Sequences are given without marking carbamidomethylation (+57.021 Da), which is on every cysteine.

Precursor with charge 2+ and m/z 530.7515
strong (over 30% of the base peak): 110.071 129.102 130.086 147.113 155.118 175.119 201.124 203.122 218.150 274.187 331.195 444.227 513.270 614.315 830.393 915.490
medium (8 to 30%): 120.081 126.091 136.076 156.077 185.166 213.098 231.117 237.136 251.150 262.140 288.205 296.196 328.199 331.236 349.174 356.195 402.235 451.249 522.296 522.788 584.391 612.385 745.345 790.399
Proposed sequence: VMTDPDAPSK
Certainty: 0.99
Alternative assignments: none in contention
Calculated mass: 1059.4907 Da
Share of listed intensity explained: 32%
Bonds covered: 5 of 9
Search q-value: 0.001
Measured neutral mass: 1059.488 Da
Specificity: one end was not made by the enzyme
Fragment annotation:
y(1)-H2O	129.10
y(1)-NH3	130.09
y(1)	147.11
a(2)	203.12
b(2)	231.12
y(3)	331.20
y(4)	402.24
y(6)	614.32
y(8)	830.39

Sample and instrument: Protease: trypsin. Frag. method: HCD.